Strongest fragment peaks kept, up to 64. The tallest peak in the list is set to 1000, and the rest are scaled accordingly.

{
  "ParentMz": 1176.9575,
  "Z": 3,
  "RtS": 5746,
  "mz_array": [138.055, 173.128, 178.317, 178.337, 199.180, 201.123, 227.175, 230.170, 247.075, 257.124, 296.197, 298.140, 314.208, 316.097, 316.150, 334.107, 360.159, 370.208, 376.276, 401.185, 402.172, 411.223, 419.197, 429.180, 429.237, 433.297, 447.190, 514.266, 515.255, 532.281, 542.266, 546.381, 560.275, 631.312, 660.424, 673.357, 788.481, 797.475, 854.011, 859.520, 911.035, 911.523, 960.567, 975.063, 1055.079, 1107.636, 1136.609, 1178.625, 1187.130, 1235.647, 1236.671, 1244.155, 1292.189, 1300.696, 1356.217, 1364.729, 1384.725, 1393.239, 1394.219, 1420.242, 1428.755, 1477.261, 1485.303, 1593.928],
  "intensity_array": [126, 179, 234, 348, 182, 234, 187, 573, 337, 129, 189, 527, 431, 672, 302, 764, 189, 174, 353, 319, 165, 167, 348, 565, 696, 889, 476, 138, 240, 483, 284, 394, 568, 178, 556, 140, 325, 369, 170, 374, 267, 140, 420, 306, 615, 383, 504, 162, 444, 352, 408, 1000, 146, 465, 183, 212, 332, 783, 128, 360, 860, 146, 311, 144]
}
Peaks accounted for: 376.28 [y1 +K[TMT6plex]]; 433.30 [y2 +G]; 546.38 [y3 +L]; 660.42 [y4 +N]; 788.48 [y5 +Q]; 859.52 [y6 +A]; 960.57 [y7 +T]; 1107.64 [y8 +F]; 1236.67 [y9 +E]; 1593.93 [y10 +K[TMT6plex]]; 797.48 [y10^2]; 854.01 [y11^2 +I]; 911.04 [y12^2 +N]; 975.06 [y13^2 +Q]; 1055.08 [y14^2 +C[Carbamidomethyl]]; 1136.61 [y15^2 +Y]; 1187.13 [y16^2 +T]; 1244.16 [y17^2 +N]; 1300.70 [y18^2 +I]; 1364.73 [y19^2 +Q]; 1393.24 [y20^2 +G]; 1428.76 [y21^2 +A]; 1485.30 [y22^2 +I]; 247.08 [b2 +MD]; 334.11 [b3 +S]; 447.19 [b4 +L]; 560.28 [b5 +L]; 673.36 [b6 +I]; 1178.63 [y16-17^2]; 1235.65 [y17-17^2]; 1292.19 [y18-17^2]; 1356.22 [y19-17^2]; 1384.73 [y20-17^2]; 1420.24 [y21-17^2]; 316.10 [b3-18]; 429.18 [b4-18]; 542.27 [b5-18]; 419.20 [a4]; 532.28 [a5]; 173.13 [int(SL-28)]; 199.18 [int(LL-28)]; 201.12 [int(SL)]; 227.18 [int(LL)]; 257.12 [int(AGQ)]; 296.20 [int(SLL-18)]; 298.14 [int(DSL-18)]; 314.21 [int(SLL)]; 316.15 [int(DSL)]; 370.21 [int(IAGQ)]; 429.24 [int(DSLL)]; 230.17 [whole tag]
Potential peptides:
- MDSLLIAGQINTYC[Carbamidomethyl]QNIK[TMT6plex]EFTAQNLGK[TMT6plex] (secure, 99%)
Modifications: carbamidomethylation on C14, a TMT 6/10/11-plex tag on K18 and a TMT 6/10/11-plex tag on K27 | Calculated monoisotopic mass: 3527.8522 Da | Precursor mass error: -0.4 ppm | Intensity explained: 89% | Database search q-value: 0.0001 | Protein: Eukaryotic translation initiation factor 3 subunit H (EIF3H, O15372)

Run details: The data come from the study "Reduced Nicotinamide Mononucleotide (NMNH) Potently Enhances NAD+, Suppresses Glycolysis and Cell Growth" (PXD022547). Sample species: Homo sapiens. Conditions of this sample: material: cultured cells. For digestion, trypsin was used. MS/MS on Orbitrap Fusion Lumos, fragmentation by HCD.